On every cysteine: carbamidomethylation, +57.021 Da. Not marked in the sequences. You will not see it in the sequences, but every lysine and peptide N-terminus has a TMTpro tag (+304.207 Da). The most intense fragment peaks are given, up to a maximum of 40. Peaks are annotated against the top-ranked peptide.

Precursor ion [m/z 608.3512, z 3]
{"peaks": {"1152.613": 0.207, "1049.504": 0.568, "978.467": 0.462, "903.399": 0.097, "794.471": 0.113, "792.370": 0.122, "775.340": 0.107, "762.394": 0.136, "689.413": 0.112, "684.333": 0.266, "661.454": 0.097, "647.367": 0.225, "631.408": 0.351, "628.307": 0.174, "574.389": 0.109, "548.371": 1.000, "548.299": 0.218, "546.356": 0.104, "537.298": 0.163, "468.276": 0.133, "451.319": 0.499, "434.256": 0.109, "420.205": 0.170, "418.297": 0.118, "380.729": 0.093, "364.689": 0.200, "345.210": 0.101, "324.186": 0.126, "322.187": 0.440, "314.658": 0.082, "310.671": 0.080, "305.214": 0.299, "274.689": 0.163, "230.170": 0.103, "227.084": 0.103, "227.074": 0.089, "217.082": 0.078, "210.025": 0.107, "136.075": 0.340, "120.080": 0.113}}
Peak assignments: 451.32: y1 +K, 548.37: y2 +P, 274.69: y2++, 661.45: y3 +I, 434.26: b1 +E, 548.30: b2 +N, 647.37: b3 +V, 762.39: b4 +D, 978.47: b6 +TD, 1049.50: b7 +A, 217.08: int(DT), 305.21: whole tag
Call: ENVDTDAIIPK
Est. probability: 99%
Modifications: only the fixed ones
Elemental formula: C68[13C]14H137N15[15N]4O26
Calculated monoisotopic mass: 1822.0333 Da
Error: -0.9 ppm
Bonds covered: 9 of 10
Measured neutral mass: 1822.032 Da

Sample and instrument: Proteins were subjected to digestion with trypsin. The measurements were made on Orbitrap Exploris 480. Fragments with a clear isotope pattern were recalculated as singly charged ions.